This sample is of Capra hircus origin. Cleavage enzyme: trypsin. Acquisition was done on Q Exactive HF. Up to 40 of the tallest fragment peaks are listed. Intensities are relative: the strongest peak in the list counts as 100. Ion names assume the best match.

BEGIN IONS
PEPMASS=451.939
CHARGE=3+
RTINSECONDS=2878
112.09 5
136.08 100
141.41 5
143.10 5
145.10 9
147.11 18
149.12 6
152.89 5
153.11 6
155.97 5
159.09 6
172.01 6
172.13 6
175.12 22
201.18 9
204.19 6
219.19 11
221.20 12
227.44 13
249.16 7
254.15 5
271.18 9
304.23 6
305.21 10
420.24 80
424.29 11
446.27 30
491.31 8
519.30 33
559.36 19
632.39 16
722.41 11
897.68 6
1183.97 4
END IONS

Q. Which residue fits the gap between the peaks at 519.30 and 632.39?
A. Gap 113.09: leucine or isoleucine (L/I), residue mass 113.08.

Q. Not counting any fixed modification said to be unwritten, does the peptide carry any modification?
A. Yes. The peptide carries the following: an iTRAQ 8-plex tag on the N-terminus.

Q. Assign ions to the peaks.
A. y1+ +R at 175.12, y4+ +SAI at 446.27, y5+ +L at 559.36, y6+ +Y at 722.41, b1+ +(itraq8)-D at 420.24, b2+ +V at 519.30, b3+ +L at 632.39, y2-NH3+ at 271.18, a2+ at 491.31, imm. R-NH3 at 112.09, imm. Y at 136.08

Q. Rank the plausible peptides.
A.
  (itraq8)-DVLYLSAIR - 99%